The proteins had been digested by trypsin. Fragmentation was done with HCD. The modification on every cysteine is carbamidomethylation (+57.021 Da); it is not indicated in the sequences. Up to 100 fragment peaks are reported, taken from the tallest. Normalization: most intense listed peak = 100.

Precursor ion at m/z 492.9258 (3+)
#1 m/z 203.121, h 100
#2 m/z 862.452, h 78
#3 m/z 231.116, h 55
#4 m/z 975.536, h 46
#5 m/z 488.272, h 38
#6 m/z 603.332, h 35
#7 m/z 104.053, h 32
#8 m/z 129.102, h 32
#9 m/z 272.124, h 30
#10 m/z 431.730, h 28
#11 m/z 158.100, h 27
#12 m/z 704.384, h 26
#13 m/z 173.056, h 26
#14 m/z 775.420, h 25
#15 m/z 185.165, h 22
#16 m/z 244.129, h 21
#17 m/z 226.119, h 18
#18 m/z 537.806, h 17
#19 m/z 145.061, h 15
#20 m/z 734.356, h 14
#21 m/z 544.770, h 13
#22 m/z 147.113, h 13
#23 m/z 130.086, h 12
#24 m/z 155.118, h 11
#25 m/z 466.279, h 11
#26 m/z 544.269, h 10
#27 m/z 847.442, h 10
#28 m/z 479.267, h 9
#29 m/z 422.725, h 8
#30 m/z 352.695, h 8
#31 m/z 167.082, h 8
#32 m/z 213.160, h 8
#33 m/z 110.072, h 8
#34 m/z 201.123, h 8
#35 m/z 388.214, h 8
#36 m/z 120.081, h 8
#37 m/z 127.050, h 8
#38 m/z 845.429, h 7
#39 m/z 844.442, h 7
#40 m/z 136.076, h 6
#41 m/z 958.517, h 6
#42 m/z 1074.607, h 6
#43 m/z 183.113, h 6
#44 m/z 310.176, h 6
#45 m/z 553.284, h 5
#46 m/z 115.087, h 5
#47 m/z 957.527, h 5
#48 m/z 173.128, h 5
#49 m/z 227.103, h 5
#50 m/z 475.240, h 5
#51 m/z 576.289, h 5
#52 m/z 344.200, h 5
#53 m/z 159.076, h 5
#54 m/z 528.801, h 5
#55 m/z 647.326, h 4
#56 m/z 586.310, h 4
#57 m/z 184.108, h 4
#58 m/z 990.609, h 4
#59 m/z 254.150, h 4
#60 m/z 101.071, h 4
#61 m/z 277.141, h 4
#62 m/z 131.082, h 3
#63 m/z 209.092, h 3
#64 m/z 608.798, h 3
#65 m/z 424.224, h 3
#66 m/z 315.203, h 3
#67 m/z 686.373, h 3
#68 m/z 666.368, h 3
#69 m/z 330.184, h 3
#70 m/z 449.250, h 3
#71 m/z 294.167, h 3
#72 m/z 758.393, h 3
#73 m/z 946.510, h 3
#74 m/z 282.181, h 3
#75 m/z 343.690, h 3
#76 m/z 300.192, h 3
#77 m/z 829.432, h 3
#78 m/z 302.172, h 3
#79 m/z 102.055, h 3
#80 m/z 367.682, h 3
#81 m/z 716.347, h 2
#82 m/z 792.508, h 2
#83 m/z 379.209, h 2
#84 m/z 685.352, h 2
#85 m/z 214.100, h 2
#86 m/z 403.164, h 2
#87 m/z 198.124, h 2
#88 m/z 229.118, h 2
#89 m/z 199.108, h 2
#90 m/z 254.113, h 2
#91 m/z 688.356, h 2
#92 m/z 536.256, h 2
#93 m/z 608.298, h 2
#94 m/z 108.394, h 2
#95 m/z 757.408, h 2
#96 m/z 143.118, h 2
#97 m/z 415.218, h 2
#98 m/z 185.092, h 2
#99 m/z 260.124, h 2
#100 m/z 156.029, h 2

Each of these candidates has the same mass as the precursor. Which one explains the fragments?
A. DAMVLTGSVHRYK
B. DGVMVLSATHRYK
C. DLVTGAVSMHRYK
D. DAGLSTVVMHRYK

DGVMVLSATHRYK, option B. Matches among the b and y ions: 5 for A, 18 for B, 6 for C and 5 for D.

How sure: 99%
What each peak is: 104.053 imm M, 110.072 imm H, 129.102 y1-H2O, 130.086 y1-NH3, 131.082 internal SA-CO, 136.076 imm Y, 145.061 a2, 147.113 y1, 159.076 internal SA, 173.056 b2, 173.128 internal LS-CO, 183.113 internal LS-H2O, 185.165 internal VL-CO, 201.123 internal LS, 203.121 internal VM-CO, 213.160 internal VL, 231.116 internal VM, 244.129 a3, 254.113 b3-H2O, 260.124 internal SAT, 272.124 b3, 282.181 internal VLS-H2O, 294.167 internal HR, 300.192 internal VLS, 302.172 y4(2+), 310.176 y2, 330.184 internal VMV, 343.690 y5-H2O(2+), 344.200 internal MVL, 352.695 y5(2+), 379.209 y6-H2O(2+), 388.214 y6(2+), 403.164 b4, 422.725 y7-H2O(2+), 431.730 y7(2+), 449.250 y3-NH3, 466.279 y3, 479.267 y8-H2O(2+), 488.272 y8(2+), 528.801 y9-H2O(2+), 537.806 y9(2+), 586.310 y4-NH3, 603.332 y4, 686.373 y5-H2O, 704.384 y5, 757.408 y6-H2O, 758.393 y6-NH3, 775.420 y6, 844.442 y7-H2O, 845.429 y7-NH3, 862.452 y7, 957.527 y8-H2O, 958.517 y8-NH3, 975.536 y8, 1074.607 y9